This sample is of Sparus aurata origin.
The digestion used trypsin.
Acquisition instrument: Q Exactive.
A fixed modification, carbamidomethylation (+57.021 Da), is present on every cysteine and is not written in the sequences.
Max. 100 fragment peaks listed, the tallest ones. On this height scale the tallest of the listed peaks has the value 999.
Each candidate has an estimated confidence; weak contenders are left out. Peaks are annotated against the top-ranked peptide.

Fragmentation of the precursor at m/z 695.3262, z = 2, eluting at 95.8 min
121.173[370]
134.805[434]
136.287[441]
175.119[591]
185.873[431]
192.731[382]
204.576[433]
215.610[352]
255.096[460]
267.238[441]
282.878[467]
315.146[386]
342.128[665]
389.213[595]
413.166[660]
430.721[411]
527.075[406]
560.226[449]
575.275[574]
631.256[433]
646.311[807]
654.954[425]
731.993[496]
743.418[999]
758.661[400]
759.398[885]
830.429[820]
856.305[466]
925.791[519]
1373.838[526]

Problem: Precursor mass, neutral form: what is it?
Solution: 1388.638 Da; that is (m/z − 1.00728) times 2.

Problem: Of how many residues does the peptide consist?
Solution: Residues: 13.

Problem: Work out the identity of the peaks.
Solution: y1 = 175.119, b2-H2O = 255.096, y6-NH3²⁺ = 315.146, b3-H2O = 342.128, y3 = 389.213, b4-H2O = 413.166, b5 = 560.226, y5 = 575.275, b6 = 631.256, y6 = 646.311, y7 = 759.398, y8 = 830.429

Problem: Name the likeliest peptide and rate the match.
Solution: [+42.0106]-TESAEAIAADVDR
Confidence in the match: confident, 99%
Alternatives: -

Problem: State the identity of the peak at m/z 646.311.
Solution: The annotation at m/z 646.311 is y6, which stands for the last 6 residues (AADVDR), charge 1+.